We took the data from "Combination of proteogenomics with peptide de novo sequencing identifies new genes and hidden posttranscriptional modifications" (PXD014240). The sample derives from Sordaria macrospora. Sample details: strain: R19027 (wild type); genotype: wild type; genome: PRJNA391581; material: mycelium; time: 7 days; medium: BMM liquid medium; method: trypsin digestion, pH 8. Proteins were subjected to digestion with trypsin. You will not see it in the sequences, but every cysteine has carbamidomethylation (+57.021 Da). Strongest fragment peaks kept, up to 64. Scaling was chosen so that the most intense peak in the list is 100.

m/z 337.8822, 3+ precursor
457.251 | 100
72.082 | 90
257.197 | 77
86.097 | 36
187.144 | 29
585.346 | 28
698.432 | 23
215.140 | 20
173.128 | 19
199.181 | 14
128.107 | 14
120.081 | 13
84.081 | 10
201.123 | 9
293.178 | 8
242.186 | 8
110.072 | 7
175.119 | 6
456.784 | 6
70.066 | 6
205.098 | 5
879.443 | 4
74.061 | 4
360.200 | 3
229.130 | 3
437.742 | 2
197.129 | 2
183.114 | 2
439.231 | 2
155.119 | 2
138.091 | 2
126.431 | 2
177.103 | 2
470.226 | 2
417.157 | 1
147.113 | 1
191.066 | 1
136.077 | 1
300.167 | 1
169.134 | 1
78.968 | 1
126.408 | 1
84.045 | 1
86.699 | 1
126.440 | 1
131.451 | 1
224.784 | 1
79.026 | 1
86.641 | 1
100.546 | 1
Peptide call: VTLIKPGQR 99%
Modified residues: none | Chemical formula: C45H82N14O12 | Monoisotopic mass: 1010.6237 Da | Protein match: alcohol dehydrogenase (NADP(+)) (SMACR_06674, A0A8S8ZW85) | Residues: 81-89 | Taxon: Sordaria macrospora | Observed mass: 1010.625 Da | Residues the ladder does not order: G7-Q8
Peaks accounted for: P immonium (70.066), V immonium (72.082), T immonium (74.061), Q-NH3 immonium (84.045), K-NH3 immonium (84.081), L/I immonium (86.097), a2 (173.128), y1 (175.119), b2-H2O (183.114), TL-CO internal (187.144), TL-H2O internal (197.129), b2 (201.123), TL internal (215.140), y4++ (229.130), IK internal (242.186), y5++ (293.178), y3 (360.200), y8++ (456.784), y4 (457.251), y5 (585.346), y6 (698.432)